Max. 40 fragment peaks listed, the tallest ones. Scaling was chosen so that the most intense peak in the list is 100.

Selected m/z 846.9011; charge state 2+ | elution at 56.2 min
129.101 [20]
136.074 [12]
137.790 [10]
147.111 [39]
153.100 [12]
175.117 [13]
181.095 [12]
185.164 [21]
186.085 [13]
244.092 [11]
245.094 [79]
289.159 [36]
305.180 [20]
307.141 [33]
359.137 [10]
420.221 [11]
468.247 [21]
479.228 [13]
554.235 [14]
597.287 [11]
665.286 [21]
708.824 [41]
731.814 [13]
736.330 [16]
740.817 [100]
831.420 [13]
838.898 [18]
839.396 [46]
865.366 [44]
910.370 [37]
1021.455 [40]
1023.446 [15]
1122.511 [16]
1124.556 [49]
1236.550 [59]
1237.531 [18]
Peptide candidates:
1. VLPM[+15.9949]NTGVEAGETAC[+57.0215]K (firm, 99%)
Elemental formula: C69H117N19O26S2
Theoretical neutral mass: 1691.7859 Da
Mass error: +1.1 ppm
Explained intensity: 59%
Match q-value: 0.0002
Protein: Ornithine aminotransferase, mitochondrial (Oat, P29758)
Residues: 136-151
Protein's organism: Mus musculus
Measured neutral mass: 1691.788 Da
Fragment assignments:
129.101 y1-H2O
147.111 y1
185.164 a2
245.094 int. PM[+15.9949]
307.141 y2
359.137 int. PM[+15.9949]N
479.228 y4
665.286 y6
708.824 y14-CH4SO++
731.814 y14-H2O++
736.330 y7
740.817 y14++
865.366 y8
1021.455 y10
1122.511 y11
1236.550 y12

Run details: Sample origin: Mus musculus. Sample conditions: treatment: proximity labeling with Lamp1 bait. The digest was prepared with trypsin. Note that the data were acquired on Q Exactive with HCD fragmentation.